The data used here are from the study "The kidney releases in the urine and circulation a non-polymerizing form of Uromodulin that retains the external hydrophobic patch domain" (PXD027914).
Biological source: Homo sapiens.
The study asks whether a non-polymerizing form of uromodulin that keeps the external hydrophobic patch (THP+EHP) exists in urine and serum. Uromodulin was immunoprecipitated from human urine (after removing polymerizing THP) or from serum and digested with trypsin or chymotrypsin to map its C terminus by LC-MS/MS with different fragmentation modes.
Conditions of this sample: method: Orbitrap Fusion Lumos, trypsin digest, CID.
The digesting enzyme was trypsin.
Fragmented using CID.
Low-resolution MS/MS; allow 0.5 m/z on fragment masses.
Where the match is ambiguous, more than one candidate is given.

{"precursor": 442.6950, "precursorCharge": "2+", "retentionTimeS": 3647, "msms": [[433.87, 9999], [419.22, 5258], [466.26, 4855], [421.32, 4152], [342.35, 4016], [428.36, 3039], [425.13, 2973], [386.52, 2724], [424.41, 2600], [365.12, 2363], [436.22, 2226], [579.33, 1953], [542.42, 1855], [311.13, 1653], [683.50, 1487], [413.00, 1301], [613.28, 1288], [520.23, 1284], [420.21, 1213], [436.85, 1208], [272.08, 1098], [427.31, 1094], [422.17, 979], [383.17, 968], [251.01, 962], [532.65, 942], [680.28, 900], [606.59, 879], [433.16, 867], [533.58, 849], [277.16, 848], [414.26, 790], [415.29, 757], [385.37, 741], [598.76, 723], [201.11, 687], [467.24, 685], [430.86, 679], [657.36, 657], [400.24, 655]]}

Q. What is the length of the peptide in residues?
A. Residues: 8.

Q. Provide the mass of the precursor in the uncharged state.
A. Computed: 883.375 Da. Method: (m/z − 1.00728) × 2.

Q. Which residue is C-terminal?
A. V, that is, valine.

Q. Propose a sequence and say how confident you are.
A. GDVFTC[+57.0215]SV
Chance of being right: 95%
Next best: none found

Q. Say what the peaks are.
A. 272.08 (b3); 365.12 (y3); 419.22 (b4); 420.21 (b4 isotope); 433.87 (precursor-H2O++); 466.26 (y4); 467.24 (y4 isotope); 520.23 (b5); 613.28 (y5); 680.28 (b6)

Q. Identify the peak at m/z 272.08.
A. The signal at m/z 272.08 corresponds to b3, namely the first 3 residues (GDV), charge 1+.

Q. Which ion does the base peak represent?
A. The peak at m/z 433.87 is the ion precursor-H2O++, which here means the whole peptide after loss of water.

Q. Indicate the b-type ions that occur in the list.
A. b3, b4, b5 and b6.